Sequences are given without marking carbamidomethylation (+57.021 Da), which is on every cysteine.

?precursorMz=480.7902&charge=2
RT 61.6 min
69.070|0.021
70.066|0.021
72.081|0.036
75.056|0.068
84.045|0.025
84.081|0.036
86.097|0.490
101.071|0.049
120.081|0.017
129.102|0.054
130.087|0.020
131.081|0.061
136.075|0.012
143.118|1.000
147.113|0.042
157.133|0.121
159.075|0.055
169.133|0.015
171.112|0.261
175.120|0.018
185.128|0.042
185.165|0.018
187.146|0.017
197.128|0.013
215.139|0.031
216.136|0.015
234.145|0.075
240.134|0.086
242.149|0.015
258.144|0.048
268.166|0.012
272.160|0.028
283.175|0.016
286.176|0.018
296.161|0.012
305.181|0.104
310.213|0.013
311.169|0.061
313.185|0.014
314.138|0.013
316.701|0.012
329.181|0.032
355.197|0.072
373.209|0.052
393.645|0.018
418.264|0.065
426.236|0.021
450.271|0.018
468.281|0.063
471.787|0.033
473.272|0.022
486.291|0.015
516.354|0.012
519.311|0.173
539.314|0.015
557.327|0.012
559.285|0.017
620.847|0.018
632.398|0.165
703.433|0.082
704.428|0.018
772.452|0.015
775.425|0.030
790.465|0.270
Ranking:
1) GISAITIASK, 0.99
Mods: none
Elemental formula: C42H77N11O14
Mass error: +0.7 ppm
Bonds covered: 8 of 9
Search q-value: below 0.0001
Protein match: Deacylase (BATR1942_10265, A0ABM5LYL4)
Protein's organism: Bacillus atrophaeus
Order not fixed by the main ion series: G1-I2
Peaks accounted for:
ion	m/z
immonium K-NH3	84.081
immonium L/I	86.097
y1-H2O	129.102
y1-NH3	130.087
internal SA-CO	131.081
a2	143.118
y1	147.113
internal AI-CO	157.133
internal SA	159.075
b2	171.112
internal AI	185.128
internal IT-CO	187.146
internal IT-H2O	197.128
internal IT	215.139
y2-H2O	216.136
y2	234.145
b3-H2O	240.134
b3	258.144
internal AIT-H2O	268.166
internal ISA	272.160
internal AIT	286.176
y3	305.181
b4-H2O	311.169
y6++	316.701
b4	329.181
internal SAIT	373.209
y4	418.264
parent-H2O++	471.787
y5	519.311
y6	632.398
y7	703.433
y8-H2O	772.452
y8	790.465

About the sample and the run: Sampled organism(s): Bacillus atrophaeus ATCC 9372. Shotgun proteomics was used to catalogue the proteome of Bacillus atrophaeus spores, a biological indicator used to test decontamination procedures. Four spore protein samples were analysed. The sample: strain: ATCC 9372; material: spores; extract: SDS-PAGE single band, trypsin digest. Peptides were generated by digestion with trypsin. The spectra were recorded on Q Exactive HF.